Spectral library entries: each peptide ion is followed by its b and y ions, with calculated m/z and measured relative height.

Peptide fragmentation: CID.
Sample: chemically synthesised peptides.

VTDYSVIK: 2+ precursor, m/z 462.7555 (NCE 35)
147.113 2 y(1)
201.123 26 b(2)
260.197 2 y(2)
316.150 3 b(3)
359.265 1 y(3)
413.221 4 y(7) 2+
446.297 5 y(4)
479.214 1 b(4)
609.361 10 y(5)
665.314 2 b(6)
724.388 100 y(6)
778.398 4 b(7)
825.435 25 y(7)

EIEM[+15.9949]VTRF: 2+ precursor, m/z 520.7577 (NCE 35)
166.086 16 y(1)
243.134 5 b(2)
261.655 2 y(4) 2+
322.187 43 y(2)
335.173 4 y(5) 2+
372.177 3 b(3)
399.694 24 y(6) 2+
423.235 51 y(3)
438.218 43 b(7) 2+
456.236 10 y(7) 2+
618.280 10 b(5)
669.339 100 y(5)
719.328 5 b(6)
798.381 19 y(6)
875.429 11 b(7)

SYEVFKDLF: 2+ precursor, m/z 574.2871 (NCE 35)
166.086 13 y(1)
251.103 37 b(2)
279.170 4 y(2)
380.145 36 b(3)
394.197 3 y(3)
435.206 2 b(7) 2+
449.239 2 y(7) 2+
479.214 33 b(4)
491.748 13 b(8) 2+
522.292 22 y(4)
530.771 4 y(8) 2+
626.282 13 b(5)
669.361 77 y(5)
754.377 5 b(6)
768.429 51 y(6)
869.404 15 b(7)
897.472 67 y(7)
982.488 100 b(8)

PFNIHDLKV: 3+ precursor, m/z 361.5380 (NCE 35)
118.086 7 y(1)
245.128 15 b(2)
246.181 7 y(2)
305.161 41 b(5) 2+
306.179 13 y(5) 2+
419.743 22 y(7) 2+
472.255 15 b(4)
474.292 33 y(4)
483.264 39 b(8) 2+
493.277 100 y(8) 2+
609.314 2 b(5)
611.351 6 y(5)
724.341 15 b(6)
837.425 7 b(7)
838.478 4 y(7)

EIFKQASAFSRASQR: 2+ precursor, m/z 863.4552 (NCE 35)
303.178 2 y(2)
390.210 8 y(3)
461.247 16 y(4)
505.262 1 y(9) 2+
518.297 3 b(4)
540.781 3 y(10) 2+
604.810 7 y(11) 2+
617.348 2 y(5)
633.336 4 b(11) 2+
646.356 8 b(5)
668.854 19 b(12) 2+
704.380 4 y(6)
712.370 6 b(13) 2+
717.393 6 b(6)
742.392 16 y(13) 2+
776.399 6 b(14) 2+
798.934 100 y(14) 2+
804.425 4 b(7)
851.448 2 y(7)
875.462 1 b(8)
922.485 5 y(8)
1009.517 8 y(9)
1022.531 3 b(9)
1080.554 11 y(10)
1208.613 6 y(11)
1265.664 10 b(11)
1336.708 6 y(12)
1423.733 5 b(13)
1551.791 27 b(14)

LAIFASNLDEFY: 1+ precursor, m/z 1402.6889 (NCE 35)
516.318 2 b(5)
573.219 1 y(4)
603.350 1 b(6)
717.393 6 b(7)
800.346 3 y(6)
830.477 14 b(8)
887.378 5 y(7)
945.504 14 b(9)
958.415 5 y(8)
1074.547 36 b(10)
1105.484 9 y(9)
1218.568 5 y(10)
1221.615 100 b(11)

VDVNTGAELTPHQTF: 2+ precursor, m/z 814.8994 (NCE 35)
314.171 1 b(3)
395.193 2 y(3)
428.214 2 b(4)
529.262 3 b(5)
532.251 21 y(4)
586.283 3 b(6)
629.304 82 y(5)
657.320 6 b(7)
658.318 4 y(12) 2+
681.836 3 b(13) 2+
707.852 7 y(13) 2+
730.352 100 y(6)
732.360 11 b(14) 2+
765.365 2 y(14) 2+
786.363 9 b(8)
843.436 18 y(7)
899.447 44 b(9)
972.479 22 y(8)
1000.495 27 b(10)
1043.516 8 y(9)
1100.537 22 y(10)
1201.585 11 y(11)
1234.606 2 b(12)
1315.628 6 y(12)
1362.665 1 b(13)

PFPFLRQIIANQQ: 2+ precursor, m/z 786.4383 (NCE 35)
275.135 7 y(2)
389.178 10 y(3)
460.215 27 y(4)
489.250 3 b(4)
500.292 7 b(8) 2+
542.317 10 y(9) 2+
556.834 57 b(9) 2+
573.299 40 y(5)
592.353 23 b(10) 2+
602.334 13 b(5)
649.374 13 b(11) 2+
664.378 73 y(11) 2+
686.383 47 y(6)
713.404 73 b(12) 2+
737.912 43 y(12) 2+
758.435 100 b(6)
814.442 7 y(7)
886.493 7 b(7)
970.543 7 y(8)
999.577 50 b(8)
1083.627 7 y(9)
1112.661 67 b(9)
1183.699 37 b(10)
1297.742 20 b(11)
1327.748 17 y(11)

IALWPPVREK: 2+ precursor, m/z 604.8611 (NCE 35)
185.128 3 b(2)
298.213 11 b(3)
363.219 8 y(6) 2+
432.257 2 y(3)
456.259 24 y(7) 2+
484.292 15 b(4)
512.801 8 y(8) 2+
531.325 1 y(4)
548.319 37 y(9) 2+
581.345 3 b(5)
628.378 7 y(5)
725.430 100 y(6)
911.510 7 y(7)
1062.609 2 b(9)

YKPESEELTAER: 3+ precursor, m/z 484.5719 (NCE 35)
175.119 4 y(1)
188.103 2 y(3) 2+
238.627 7 y(4) 2+
292.166 17 b(2)
295.169 8 y(5) 2+
304.162 10 y(2)
359.690 3 y(6) 2+
367.671 10 b(6) 2+
375.199 29 y(3)
389.218 2 b(3)
424.211 5 y(7) 2+
432.193 26 b(7) 2+
467.727 23 y(8) 2+
476.246 100 y(4)
518.261 2 b(4)
539.259 17 b(9) 2+
574.777 13 b(10) 2+
580.775 21 y(10) 2+
589.330 16 y(5)
605.293 18 b(5)
639.298 4 b(11) 2+
644.823 3 y(11) 2+
718.373 6 y(6)
734.336 6 b(6)
863.378 11 b(7)
976.462 4 b(8)

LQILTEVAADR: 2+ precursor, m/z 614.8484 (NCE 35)
175.119 2 y(1)
242.150 46 b(2)
290.146 7 y(2)
355.234 39 b(3)
361.183 23 y(3)
381.193 2 y(7) 2+
432.220 29 y(4)
437.735 2 y(8) 2+
468.318 24 b(4)
494.277 6 y(9) 2+
531.289 23 y(5)
558.306 26 y(10) 2+
569.366 16 b(5)
660.331 26 y(6)
698.408 10 b(6)
761.379 61 y(7)
797.477 17 b(7)
868.514 15 b(8)
874.463 68 y(8)
939.551 6 b(9)
987.547 100 y(9)
1054.578 5 b(10)